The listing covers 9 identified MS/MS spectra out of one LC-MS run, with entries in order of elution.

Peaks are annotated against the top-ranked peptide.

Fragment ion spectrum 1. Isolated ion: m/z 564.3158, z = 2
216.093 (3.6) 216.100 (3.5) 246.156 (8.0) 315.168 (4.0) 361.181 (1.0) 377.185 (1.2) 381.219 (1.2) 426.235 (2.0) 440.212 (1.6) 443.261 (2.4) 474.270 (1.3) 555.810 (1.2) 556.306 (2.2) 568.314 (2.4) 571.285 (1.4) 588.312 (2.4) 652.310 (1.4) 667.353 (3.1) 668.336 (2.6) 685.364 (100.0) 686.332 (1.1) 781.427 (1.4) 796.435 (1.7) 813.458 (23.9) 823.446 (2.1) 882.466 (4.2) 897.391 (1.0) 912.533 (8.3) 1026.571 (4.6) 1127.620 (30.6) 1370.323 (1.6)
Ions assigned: b2 (216.100), y2 (246.156), b3 (315.168), y3 (361.181), b4-NH3 (426.235), internal-PNLD (440.212), b4 (443.261), y4 (474.270), y5-NH3 (571.285), y5 (588.312), y6-H2O (667.353), y6-NH3 (668.336), y6 (685.364), y7-NH3 (796.435), y7 (813.458), b8 (882.466), y8 (912.533), y9 (1026.571), precursor (1127.620)
Assignment: TNVKPNLDAR
Confidence: 99%
Modified residues: none
Theoretical neutral mass: 1126.6095 Da
Matched intensity: 91%
Residues whose order the peaks leave open: A9-R10

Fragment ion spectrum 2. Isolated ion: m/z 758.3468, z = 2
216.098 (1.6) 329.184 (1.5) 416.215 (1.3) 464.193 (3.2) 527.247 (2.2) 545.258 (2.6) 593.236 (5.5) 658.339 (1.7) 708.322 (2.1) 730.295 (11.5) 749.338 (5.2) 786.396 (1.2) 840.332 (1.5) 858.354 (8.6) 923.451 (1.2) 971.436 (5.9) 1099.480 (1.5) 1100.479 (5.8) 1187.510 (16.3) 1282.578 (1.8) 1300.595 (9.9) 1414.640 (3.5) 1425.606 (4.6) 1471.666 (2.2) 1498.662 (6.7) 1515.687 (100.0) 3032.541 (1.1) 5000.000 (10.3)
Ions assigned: b2 (216.098), b3 (329.184), b4 (416.215), y3 (464.193), b5-H2O (527.247), b5 (545.258), y4 (593.236), b6 (658.339), y5 (730.295), precursor-H2O++ (749.338), b7 (786.396), y6 (858.354), b8 (923.451), y7 (971.436), y8 (1100.479), y9 (1187.510), y10-H2O (1282.578), y10 (1300.595), y11 (1414.640), precursor (1515.687)
Assignment: TNISELQHEC[+57.0215]ER
Confidence: 99%
Modified residues: carbamidomethylation on C10
Theoretical neutral mass: 1514.6784 Da
Matched intensity: 86%
Residues whose order the peaks leave open: C10-R12

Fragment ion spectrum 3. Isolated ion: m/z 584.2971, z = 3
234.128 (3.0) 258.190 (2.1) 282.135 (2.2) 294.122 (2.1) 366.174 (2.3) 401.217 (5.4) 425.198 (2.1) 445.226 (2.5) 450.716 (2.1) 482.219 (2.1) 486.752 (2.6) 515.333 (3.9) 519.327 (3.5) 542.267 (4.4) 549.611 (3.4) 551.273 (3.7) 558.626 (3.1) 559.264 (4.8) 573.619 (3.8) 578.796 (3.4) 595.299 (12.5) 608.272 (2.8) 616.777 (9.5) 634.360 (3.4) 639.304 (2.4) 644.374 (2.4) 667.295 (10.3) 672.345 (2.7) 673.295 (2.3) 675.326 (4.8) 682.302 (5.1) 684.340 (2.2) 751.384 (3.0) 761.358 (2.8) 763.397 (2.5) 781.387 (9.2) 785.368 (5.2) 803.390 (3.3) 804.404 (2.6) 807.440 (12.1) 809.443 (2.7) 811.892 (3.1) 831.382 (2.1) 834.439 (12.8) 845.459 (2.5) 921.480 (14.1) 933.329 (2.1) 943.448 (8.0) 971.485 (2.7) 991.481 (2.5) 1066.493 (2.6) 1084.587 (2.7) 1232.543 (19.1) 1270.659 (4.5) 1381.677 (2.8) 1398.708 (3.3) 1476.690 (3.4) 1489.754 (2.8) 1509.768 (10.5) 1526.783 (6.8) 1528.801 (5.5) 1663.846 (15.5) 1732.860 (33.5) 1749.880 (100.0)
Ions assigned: b7-NH3++ (450.716), y4 (519.327), b9++ (559.264), b10-NH3++ (608.272), b10++ (616.777), y5 (634.360), a5 (639.304), b5 (667.295), b11-H2O++ (673.295), b11++ (682.302), y6 (763.397), y7 (834.439), y8 (971.485), y9 (1084.587), b10 (1232.543), y10 (1270.659), y11-NH3 (1381.677), y11 (1398.708), b12 (1476.690), y12-NH3 (1509.768), y12 (1526.783), y13 (1663.846)
Assignment: SHQQWLHAEDMLKK
Confidence: 99%
Modified residues: none
Theoretical neutral mass: 1749.8621 Da
Matched intensity: 31%
Residues whose order the peaks leave open: none

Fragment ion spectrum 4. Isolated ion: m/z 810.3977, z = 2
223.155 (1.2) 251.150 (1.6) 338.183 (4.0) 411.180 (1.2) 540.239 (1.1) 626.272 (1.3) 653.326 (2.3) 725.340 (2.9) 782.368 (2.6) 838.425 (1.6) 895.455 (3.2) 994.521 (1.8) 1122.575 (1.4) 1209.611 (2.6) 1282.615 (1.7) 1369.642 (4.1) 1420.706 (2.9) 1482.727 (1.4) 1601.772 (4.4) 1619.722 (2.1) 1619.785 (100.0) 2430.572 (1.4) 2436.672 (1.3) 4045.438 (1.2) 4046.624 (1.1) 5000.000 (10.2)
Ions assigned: a2 (223.155), b2 (251.150), y2 (338.183), b3 (411.180), y4 (540.239), b5 (626.272), y5 (653.326), b6 (725.340), y6 (782.368), b7 (838.425), y7 (895.455), y8 (994.521), y9 (1122.575), y10 (1209.611), b11 (1282.615), y11 (1369.642), y12 (1482.727), precursor (1619.785)
Assignment: HLC[+57.0215]SQVIEISDYR
Confidence: 99%
Modified residues: carbamidomethylation on C3
Theoretical neutral mass: 1618.7773 Da
Matched intensity: 85%
Residues whose order the peaks leave open: S10-D11, Y12-R13

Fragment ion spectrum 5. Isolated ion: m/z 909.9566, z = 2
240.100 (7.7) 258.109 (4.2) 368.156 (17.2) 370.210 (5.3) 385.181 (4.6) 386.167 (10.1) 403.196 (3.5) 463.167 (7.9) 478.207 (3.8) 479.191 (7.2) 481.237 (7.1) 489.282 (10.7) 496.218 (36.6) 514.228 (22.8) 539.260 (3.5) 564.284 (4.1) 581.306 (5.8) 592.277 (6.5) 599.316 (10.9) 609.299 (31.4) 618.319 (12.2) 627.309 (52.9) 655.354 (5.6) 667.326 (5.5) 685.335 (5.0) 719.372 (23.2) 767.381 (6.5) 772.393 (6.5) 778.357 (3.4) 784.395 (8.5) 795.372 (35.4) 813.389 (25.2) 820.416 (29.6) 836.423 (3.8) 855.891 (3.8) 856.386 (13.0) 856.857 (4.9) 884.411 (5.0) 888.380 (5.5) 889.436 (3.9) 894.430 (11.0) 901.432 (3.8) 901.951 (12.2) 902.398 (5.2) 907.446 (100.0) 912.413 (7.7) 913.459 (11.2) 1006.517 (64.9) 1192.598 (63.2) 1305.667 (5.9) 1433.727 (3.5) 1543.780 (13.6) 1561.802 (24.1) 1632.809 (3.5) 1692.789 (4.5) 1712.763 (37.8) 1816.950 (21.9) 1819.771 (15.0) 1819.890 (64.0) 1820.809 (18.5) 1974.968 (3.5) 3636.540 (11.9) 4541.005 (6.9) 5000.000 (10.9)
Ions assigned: b2-H2O (240.100), b2 (258.109), b3-H2O (368.156), internal-QQL (370.210), internal-QQQ (385.181), b3 (386.167), y4 (489.282), b4-H2O (496.218), b4 (514.228), a5 (599.316), b5-H2O (609.299), y5 (618.319), b5 (627.309), y6 (719.372), y13-H2O++ (772.393), b6-H2O (795.372), b6 (813.389), y7 (820.416), y14-H2O++ (836.423), y8-H2O (889.436), precursor-NH3++ (901.432), y8 (907.446), y9 (1006.517), y10 (1192.598), y11 (1305.667), y12 (1433.727), y13-H2O (1543.780), y13 (1561.802)
Assignment: EQQQLWVSTTESNIR
Confidence: 99%
Modified residues: none
Theoretical neutral mass: 1817.8908 Da
Matched intensity: 64%
Residues whose order the peaks leave open: E1-Q2, S12-R15

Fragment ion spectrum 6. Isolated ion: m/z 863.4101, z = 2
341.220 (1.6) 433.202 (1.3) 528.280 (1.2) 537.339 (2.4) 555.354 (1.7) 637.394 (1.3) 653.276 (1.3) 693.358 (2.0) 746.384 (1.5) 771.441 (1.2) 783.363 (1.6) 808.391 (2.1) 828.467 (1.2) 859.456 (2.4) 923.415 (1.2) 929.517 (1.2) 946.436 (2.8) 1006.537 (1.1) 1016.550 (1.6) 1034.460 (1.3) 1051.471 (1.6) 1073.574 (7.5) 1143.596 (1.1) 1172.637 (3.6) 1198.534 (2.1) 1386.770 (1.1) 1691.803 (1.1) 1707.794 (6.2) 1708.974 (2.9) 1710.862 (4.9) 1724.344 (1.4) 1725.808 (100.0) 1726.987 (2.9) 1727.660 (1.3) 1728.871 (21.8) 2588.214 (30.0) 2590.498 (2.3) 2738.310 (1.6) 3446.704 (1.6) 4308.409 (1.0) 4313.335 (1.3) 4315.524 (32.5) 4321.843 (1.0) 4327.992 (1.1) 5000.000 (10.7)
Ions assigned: y3 (433.202), b5 (528.280), y5 (693.358), y6 (808.391), y7 (923.415), y8 (1051.471), y9 (1198.534), precursor (1725.808)
Assignment: KDNGLFQDDFIEER
Confidence: 90%
Modified residues: none
Theoretical neutral mass: 1724.8006 Da
Matched intensity: 41%
Residues whose order the peaks leave open: K1-L5, F10-I11, E12-R14

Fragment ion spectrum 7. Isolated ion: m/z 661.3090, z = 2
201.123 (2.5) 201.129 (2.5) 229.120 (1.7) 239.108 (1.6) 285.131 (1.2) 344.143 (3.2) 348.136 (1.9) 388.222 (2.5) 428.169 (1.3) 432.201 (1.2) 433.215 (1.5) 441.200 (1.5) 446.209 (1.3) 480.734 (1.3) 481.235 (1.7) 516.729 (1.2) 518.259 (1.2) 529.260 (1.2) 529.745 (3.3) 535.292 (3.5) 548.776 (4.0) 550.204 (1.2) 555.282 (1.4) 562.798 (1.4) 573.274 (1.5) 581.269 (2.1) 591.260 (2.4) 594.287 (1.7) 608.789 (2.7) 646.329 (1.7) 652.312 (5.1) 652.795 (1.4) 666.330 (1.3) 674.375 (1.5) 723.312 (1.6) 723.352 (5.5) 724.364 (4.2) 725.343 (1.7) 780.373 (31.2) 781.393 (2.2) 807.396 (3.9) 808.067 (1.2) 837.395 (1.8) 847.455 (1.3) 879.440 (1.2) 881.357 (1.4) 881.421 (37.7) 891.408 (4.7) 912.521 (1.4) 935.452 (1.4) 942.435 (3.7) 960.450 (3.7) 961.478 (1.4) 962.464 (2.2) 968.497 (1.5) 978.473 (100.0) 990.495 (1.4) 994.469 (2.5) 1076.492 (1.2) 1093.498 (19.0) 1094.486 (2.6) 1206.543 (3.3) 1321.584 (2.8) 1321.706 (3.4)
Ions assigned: a2 (201.123), b2 (229.120), b3 (344.143), y4 (388.222), b4 (441.200), y10-H2O++ (480.734), y5-NH3 (518.259), y5 (535.292), internal-PTGGMF (591.260), precursor-H2O++ (652.312), precursor-NH3++ (652.795), y6 (666.330), y7 (723.352), y8 (780.373), y9 (881.421), y10 (978.473), y11 (1093.498)
Assignment: DLDPTGGMFSGPK
Confidence: 99%
Modified residues: none
Theoretical neutral mass: 1320.6020 Da
Matched intensity: 69%
Residues whose order the peaks leave open: D1-L2, S10-K13

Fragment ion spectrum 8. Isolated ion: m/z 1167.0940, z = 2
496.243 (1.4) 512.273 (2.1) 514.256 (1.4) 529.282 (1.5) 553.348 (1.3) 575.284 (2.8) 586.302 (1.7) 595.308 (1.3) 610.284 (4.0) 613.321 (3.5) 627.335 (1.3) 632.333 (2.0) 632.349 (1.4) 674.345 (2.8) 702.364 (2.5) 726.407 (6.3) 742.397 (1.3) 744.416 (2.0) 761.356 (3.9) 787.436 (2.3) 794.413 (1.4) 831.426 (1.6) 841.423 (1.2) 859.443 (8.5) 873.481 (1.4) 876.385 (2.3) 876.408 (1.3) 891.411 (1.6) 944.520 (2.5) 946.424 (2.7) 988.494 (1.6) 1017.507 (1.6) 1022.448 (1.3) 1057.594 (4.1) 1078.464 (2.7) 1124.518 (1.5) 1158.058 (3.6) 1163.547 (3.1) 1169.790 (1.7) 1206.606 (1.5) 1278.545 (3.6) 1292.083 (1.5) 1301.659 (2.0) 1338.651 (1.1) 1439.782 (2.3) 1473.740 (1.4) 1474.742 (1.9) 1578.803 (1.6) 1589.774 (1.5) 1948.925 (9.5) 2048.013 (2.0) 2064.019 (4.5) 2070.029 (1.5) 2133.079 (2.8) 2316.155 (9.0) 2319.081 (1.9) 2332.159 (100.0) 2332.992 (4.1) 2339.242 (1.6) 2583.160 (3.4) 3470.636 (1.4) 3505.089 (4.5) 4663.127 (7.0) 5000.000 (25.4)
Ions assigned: y5 (610.284), b6 (627.335), y7 (794.413), y14 (1578.803), y18 (2064.019)
Assignment: GIVIDEQLQTIAEEAISFNDK
Confidence: 90%
Modified residues: none
Theoretical neutral mass: 2332.1798 Da
Matched intensity: 4%
Residues whose order the peaks leave open: G1-V3, I4-E6, L8-E14, A15-I16, S17-K21
Probable second peptide in the scan: TYGPVLAELIAEMADPDTIC[+57.0215]R/2 at m/z 1168.08, with b8 (831.426), y7 (876.385), b10 (1057.594), y9 (1078.464), y11 (1278.545)

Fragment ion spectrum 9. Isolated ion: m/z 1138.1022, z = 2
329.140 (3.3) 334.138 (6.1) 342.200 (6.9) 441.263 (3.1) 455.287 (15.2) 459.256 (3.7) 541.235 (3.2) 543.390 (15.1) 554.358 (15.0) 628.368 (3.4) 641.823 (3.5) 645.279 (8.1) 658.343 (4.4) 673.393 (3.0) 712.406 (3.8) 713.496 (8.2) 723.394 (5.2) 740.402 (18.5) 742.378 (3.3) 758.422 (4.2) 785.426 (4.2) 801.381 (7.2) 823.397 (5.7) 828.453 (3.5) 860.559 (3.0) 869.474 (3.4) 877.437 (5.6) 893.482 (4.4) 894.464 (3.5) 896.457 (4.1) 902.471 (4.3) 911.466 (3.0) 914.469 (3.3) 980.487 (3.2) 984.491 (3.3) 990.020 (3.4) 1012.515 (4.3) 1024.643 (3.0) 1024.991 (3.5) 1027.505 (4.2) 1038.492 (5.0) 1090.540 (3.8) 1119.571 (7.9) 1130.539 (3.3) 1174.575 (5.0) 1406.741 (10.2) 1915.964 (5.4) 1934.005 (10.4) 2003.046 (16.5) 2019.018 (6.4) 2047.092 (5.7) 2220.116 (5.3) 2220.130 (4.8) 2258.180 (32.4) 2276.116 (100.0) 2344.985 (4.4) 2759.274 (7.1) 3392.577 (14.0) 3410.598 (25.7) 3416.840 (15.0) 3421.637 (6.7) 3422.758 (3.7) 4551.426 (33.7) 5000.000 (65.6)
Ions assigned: b3 (342.200), b4 (455.287), y5 (543.390), b5 (554.358), y7 (713.496), y8 (860.559), b8 (869.474), y13 (1406.741), y18-H2O (1915.964), y18 (1934.005), y19 (2047.092)
Assignment: DLIIVSNNC[+57.0215]GVDDFGLGLLLK
Confidence: 90%
Modified residues: carbamidomethylation on C9
Theoretical neutral mass: 2274.1930 Da
Matched intensity: 16%
Residues whose order the peaks leave open: D1-L2, S6-N8, C9-D13, G15-L16, G17-K21

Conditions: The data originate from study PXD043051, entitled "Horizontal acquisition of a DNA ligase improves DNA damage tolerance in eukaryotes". The sample was obtained from Adineta vaga. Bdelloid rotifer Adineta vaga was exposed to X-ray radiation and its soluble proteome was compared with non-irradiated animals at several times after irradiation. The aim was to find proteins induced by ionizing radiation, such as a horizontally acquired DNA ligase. Experimental condition: material: whole animal soluble protein extract. Digestion: trypsin. Note that the instrument was timsTOF Pro.